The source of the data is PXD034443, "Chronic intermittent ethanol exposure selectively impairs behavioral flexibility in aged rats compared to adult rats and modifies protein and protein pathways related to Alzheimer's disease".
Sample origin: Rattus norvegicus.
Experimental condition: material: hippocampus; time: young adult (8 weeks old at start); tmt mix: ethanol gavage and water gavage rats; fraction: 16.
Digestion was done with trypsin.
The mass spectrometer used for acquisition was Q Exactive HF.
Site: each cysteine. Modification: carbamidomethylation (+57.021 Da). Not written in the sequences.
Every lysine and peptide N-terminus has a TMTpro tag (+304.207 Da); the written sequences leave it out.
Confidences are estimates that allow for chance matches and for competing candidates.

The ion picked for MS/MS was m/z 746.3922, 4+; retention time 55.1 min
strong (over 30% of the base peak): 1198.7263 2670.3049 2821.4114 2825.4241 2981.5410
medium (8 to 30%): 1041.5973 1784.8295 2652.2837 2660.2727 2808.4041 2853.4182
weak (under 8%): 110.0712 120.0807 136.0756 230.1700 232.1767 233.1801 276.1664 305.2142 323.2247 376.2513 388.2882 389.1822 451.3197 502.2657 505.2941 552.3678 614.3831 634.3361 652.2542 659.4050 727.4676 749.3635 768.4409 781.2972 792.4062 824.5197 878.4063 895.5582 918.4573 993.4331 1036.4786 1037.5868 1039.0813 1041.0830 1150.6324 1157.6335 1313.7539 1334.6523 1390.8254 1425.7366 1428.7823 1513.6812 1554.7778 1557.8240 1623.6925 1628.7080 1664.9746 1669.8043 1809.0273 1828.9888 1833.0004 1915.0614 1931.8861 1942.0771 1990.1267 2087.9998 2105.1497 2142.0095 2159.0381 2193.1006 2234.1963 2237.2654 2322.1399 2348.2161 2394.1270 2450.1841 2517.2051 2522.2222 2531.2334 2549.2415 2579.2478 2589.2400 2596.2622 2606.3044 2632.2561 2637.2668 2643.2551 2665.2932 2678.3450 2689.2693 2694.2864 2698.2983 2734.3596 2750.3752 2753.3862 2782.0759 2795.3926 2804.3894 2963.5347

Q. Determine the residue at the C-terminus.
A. Lysine, written K.

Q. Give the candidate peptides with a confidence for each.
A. AEEDEDKEDDFRAPLYK
ID confidence: 0.99

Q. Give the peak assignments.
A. 451.3197 [y1 +K]; 614.3831 [y2 +Y]; 727.4676 [y3 +L]; 824.5197 [y4 +P]; 895.5582 [y5 +A]; 1198.7263 [y7 +FR]; 1313.7539 [y8 +D]; 1428.7823 [y9 +D]; 1557.8240 [y10 +E]; 1990.1267 [y11 +K]; 2105.1497 [y12 +D]; 2234.1963 [y13 +E]; 376.2513 [b1 +A]; 505.2941 [b2 +E]; 634.3361 [b3 +E]; 749.3635 [b4 +D]; 878.4063 [b5 +E]; 993.4331 [b6 +D]; 1425.7366 [b7 +K]; 1554.7778 [b8 +E]; 1669.8043 [b9 +D]; 1784.8295 [b10 +D]; 1931.8861 [b11 +F]; 2087.9998 [b12 +R]; 2159.0381 [b13 +A]; 2142.0095 [b13-NH3]; 792.4062 [int(DEDK)]; 120.0807 [Imm-F]; 136.0756 [Imm-Y]; 305.2142 [cleaved tag]

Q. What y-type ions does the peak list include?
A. y1, y2, y3, y4, y5, y7, y8, y9, y10, y11, y12 and y13.

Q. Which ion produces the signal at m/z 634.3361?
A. Assignment for m/z 634.3361: b3, i.e. the first 3 residues (AEE), charge 1+.

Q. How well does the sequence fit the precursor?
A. Taking 746.3933 as the calculated m/z, the error equals -1.4 ppm.

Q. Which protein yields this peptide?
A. Palmitoyltransferase ZDHHC5 (Zdhhc5, Q2THW7), residues 76 to 92.